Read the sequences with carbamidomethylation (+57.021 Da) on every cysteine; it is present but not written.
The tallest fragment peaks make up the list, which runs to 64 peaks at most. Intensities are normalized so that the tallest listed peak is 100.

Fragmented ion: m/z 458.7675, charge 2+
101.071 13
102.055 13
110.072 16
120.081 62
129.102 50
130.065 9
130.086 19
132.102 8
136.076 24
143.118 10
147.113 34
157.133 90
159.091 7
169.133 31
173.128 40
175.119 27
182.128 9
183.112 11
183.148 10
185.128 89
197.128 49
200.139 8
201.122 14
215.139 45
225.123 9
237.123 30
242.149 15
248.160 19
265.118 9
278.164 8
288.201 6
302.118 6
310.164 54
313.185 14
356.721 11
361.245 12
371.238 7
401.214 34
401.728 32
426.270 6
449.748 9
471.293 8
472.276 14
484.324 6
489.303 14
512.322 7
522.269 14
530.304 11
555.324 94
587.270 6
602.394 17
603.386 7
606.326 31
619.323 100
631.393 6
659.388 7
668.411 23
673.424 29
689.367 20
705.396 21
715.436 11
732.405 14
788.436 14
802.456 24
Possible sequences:
#1 ALLPSM(+15.99)LR [near certain]
Modifications: oxidation on M6
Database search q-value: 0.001
Organism: Mus musculus
Measured neutral mass: 915.520 Da
Order not shown by the fragments: A1-L2, S5-M6
Peak annotations: 175.12 y(1); 288.20 y(2); 522.27 y(4); 619.32 y(5); 310.16 y(5)^2; 732.41 y(6); 185.13 b(2); 371.24 y(3)-64; 555.32 y(5)-64; 278.16 y(5)-64^2; 668.41 y(6)-64; 157.13 a(2)

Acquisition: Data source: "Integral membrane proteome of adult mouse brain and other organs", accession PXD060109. The sample material stems from Mus musculus. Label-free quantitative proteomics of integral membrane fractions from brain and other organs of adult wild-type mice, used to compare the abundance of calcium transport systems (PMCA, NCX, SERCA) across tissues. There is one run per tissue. Digestion protease: trypsin.